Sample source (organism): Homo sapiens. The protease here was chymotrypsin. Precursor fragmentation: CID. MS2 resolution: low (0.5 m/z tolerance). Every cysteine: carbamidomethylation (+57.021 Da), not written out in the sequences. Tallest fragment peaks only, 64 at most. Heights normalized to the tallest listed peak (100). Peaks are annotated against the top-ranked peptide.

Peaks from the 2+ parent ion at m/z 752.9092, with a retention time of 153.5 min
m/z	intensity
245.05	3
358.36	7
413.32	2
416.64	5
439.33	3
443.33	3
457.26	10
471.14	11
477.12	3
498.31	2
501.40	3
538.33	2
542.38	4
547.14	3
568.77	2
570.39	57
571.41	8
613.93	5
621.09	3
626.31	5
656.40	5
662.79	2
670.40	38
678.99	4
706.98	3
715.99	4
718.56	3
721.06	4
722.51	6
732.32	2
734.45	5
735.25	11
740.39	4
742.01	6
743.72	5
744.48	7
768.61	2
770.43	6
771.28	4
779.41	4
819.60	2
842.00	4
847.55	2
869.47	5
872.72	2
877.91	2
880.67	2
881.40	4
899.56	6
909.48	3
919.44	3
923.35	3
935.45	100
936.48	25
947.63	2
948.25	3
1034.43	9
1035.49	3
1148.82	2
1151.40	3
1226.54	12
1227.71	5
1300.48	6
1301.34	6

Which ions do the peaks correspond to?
[(935.45, "y8"), (1034.43, "y9"), (245.05, "b2"), (358.36, "b3"), (471.14, "b4"), (570.39, "b5"), (768.61, "b7"), (1226.54, "b11"), (443.33, "a4"), (542.38, "a5"), (571.41, "b5 iso1"), (936.48, "y8 iso1"), (1035.49, "y9 iso1"), (1227.71, "b11 iso1")]

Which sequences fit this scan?
- LMIIVPTDTQNIF, very strong, 99%

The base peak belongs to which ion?
The ion y8 gives the peak at m/z 935.45; it corresponds to the last 8 residues (PTDTQNIF), charge 1+.

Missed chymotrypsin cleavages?
missed=1; after L1.

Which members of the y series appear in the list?
y8 and y9.